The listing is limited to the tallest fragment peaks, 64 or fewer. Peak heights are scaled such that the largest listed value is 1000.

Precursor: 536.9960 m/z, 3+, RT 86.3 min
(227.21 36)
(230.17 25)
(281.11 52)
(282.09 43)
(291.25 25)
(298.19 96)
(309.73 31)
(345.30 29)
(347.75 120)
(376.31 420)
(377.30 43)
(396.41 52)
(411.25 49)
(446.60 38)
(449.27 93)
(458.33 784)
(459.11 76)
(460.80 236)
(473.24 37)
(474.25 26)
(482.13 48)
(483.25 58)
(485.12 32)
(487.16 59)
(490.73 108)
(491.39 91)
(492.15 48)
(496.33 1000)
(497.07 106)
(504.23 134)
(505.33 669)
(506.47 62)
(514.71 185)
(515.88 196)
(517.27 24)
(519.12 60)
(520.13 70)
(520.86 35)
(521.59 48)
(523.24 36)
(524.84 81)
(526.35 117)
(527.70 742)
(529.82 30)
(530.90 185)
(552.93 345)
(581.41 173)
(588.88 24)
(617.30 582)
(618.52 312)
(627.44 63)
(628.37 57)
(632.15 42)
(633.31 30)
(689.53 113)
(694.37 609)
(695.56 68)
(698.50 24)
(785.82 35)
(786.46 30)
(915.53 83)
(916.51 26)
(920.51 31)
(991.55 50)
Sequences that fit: {"[TMT6plex]-HTILPEALEK[TMT6plex]": 0.99}
Mods: a TMT 6/10/11-plex tag on the N-terminus and a TMT 6/10/11-plex tag on K10 | Precursor error: +0.6 ppm | Backbone bonds with an ion: 7 of 9 | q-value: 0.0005 | Source protein: Alpha-1,4 glucan phosphorylase (PAPYR_3115, A0ABQ8UUU0) | Protein positions: 429-438 | Taxon: Paratrimastix pyriformis | Termini: one end was not made by the enzyme | Residues whose order the peaks leave open: H1-I3
Assigned peaks:
(227.21 36) (n/a)
(230.17 25) (n/a)
(281.11 52) (n/a)
(282.09 43) (n/a)
(291.25 25) (b(3)²⁺)
(298.19 96) (n/a)
(309.73 31) (y(3)²⁺)
(345.30 29) (n/a)
(347.75 120) (b(4)²⁺)
(376.31 420) (y(1))
(377.30 43) (y(1) M+1)
(396.41 52) (b(5)²⁺)
(411.25 49) (n/a)
(446.60 38) (n/a)
(449.27 93) (y(6)-H2O²⁺)
(458.33 784) (y(6)²⁺)
(459.11 76) (n/a)
(460.80 236) (b(6)²⁺)
(473.24 37) (n/a)
(474.25 26) (n/a)
(482.13 48) (n/a)
(483.25 58) (n/a)
(485.12 32) (n/a)
(487.16 59) (n/a)
(490.73 108) (n/a)
(491.39 91) (n/a)
(492.15 48) (n/a)
(496.33 1000) (b(7)²⁺)
(497.07 106) (n/a)
(504.23 134) (n/a)
(505.33 669) (y(2))
(506.47 62) (y(2) M+1)
(514.71 185) (y(7)²⁺)
(515.88 196) (n/a)
(517.27 24) (n/a)
(519.12 60) (n/a)
(520.13 70) (n/a)
(520.86 35) (n/a)
(521.59 48) (n/a)
(523.24 36) (n/a)
(524.84 81) (n/a)
(526.35 117) (n/a)
(527.70 742) (n/a)
(529.82 30) (n/a)
(530.90 185) (n/a)
(552.93 345) (b(8)²⁺)
(581.41 173) (b(3))
(588.88 24) (n/a)
(617.30 582) (b(9)²⁺)
(618.52 312) (n/a)
(627.44 63) (n/a)
(628.37 57) (n/a)
(632.15 42) (n/a)
(633.31 30) (n/a)
(689.53 113) (y(4))
(694.37 609) (b(4))
(695.56 68) (b(4) M+1)
(698.50 24) (n/a)
(785.82 35) (n/a)
(786.46 30) (n/a)
(915.53 83) (y(6))
(916.51 26) (y(6) M+1)
(920.51 31) (b(6))
(991.55 50) (b(7))

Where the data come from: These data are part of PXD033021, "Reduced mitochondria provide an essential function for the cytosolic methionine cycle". The sample material stems from Paratrimastix pyriformis. Sample details: material: cells; tmt channels: differential centrifugation subcellular fractions (LOPIT). Enzyme: trypsin. The spectra come from Orbitrap Fusion, and fragmentation was by CID. Expect fragment mass errors of up to 0.5 m/z.